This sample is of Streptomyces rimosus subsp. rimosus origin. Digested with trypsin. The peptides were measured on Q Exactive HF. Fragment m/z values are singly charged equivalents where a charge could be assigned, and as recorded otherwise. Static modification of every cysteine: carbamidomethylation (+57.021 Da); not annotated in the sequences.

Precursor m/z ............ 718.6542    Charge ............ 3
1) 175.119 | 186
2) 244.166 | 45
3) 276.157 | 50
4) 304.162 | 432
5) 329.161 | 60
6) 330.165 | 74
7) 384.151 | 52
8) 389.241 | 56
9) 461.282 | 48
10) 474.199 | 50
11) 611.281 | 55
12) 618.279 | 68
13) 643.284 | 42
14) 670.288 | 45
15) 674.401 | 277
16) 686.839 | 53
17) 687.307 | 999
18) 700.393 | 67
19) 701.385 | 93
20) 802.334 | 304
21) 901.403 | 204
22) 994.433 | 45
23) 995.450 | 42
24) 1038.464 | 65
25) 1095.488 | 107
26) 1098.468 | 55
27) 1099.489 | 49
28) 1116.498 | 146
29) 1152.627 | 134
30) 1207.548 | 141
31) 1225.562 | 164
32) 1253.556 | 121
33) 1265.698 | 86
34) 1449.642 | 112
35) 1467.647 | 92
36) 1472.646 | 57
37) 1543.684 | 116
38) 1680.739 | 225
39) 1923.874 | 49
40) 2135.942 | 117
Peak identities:
175.119,y1
304.162,y2
687.307,y6
802.334,y7
901.403,y8
1038.464,y9
1095.488,y10
1472.646,y13
1543.684,y14
1680.739,y15
1923.874,y18
611.281,b6
1116.498,b11
1253.556,b12
1467.647,b14
618.279,b12-H2O 2+
1449.642,b14-H2O
1225.562,a12
384.151,internal DPNG
Best match: ETSGVHATFEGHVDPNGDER
Match probability: 99%
PTMs: none; Chemical formula: C89H132N28O35; Calculated mass: 2152.9410 Da; Bonds covered: 11 of 19; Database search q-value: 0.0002; From protein: Uncharacterized protein (SRIMR7_42235, A0ABY3ZF05); Protein positions: 10-29; Taxon: Streptomyces rimosus